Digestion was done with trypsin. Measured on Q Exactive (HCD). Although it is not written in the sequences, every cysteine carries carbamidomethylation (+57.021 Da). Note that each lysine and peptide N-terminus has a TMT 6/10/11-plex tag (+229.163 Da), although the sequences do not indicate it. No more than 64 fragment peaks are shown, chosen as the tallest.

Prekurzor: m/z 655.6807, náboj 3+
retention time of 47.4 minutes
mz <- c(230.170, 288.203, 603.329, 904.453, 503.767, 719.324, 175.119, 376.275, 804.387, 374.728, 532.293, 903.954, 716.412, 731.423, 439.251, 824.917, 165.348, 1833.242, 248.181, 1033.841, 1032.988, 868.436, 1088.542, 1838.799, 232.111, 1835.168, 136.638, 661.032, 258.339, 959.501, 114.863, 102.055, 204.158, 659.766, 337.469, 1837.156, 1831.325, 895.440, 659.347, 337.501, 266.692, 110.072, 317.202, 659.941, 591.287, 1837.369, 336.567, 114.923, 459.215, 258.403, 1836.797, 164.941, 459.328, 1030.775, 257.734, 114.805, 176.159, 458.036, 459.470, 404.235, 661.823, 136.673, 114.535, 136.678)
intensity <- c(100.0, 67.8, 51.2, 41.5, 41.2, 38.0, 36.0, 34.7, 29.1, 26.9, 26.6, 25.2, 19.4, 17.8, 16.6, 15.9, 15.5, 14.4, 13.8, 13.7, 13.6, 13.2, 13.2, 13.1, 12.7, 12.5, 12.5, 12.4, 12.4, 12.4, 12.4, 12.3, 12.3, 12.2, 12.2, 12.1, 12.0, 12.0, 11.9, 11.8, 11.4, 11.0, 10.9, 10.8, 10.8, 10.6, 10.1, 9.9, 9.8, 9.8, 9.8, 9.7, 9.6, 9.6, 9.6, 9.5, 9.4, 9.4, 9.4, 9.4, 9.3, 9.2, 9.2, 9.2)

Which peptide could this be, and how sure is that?
SSQALNEEESERK (confidence 0.99)

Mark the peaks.
mz,ion
102.06,Imm-E
230.17,whole tag
266.69,y2^2
317.20,b1
374.73,y4^2
376.28,y1
404.24,b2
439.25,y5^2
503.77,y6^2
532.29,b3
603.33,b4
716.41,b5
731.42,y4-NH3
824.92,y12^2
959.50,b7
1088.54,b8

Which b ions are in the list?
b1, b2, b3, b4, b5, b7 and b8.

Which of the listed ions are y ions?
y1, y2, y4, y5, y6 and y12.

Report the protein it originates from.
Transmembrane protein 176B (Tmem176b, Q9R1Q6), residues 231 to 243.

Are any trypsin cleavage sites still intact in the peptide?
1, located after R12.